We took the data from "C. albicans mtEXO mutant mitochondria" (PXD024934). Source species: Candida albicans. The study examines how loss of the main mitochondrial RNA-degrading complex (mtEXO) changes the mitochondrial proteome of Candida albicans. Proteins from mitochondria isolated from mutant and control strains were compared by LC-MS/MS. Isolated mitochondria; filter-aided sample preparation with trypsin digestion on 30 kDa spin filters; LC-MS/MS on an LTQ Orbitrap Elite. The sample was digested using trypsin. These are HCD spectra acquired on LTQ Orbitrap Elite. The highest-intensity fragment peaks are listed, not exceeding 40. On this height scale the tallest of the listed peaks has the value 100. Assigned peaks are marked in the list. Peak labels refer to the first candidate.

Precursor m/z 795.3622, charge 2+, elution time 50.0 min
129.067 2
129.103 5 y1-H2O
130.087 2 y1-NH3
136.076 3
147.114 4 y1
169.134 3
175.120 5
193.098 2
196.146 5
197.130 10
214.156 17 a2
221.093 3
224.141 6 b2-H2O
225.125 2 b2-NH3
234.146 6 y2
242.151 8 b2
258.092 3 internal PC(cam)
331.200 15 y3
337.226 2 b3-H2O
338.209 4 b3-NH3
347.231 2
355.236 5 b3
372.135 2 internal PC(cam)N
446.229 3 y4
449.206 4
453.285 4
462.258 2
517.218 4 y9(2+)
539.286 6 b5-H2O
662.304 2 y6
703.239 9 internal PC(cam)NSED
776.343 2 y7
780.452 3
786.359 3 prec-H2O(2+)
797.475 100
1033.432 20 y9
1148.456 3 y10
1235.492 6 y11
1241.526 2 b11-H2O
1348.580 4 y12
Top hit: QLLSDPC(cam)NSEDPSK
Probability: 0.99
Theoretical neutral mass: 1588.7039 Da | Matched intensity: 50% | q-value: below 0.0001 | Protein match: Protein ROT1 (ROT1, Q5ABP8) | Species: Candida albicans | Observed mass: 1588.710 Da | Order taken from the database: Q1-L2, P6-C7, S9-E10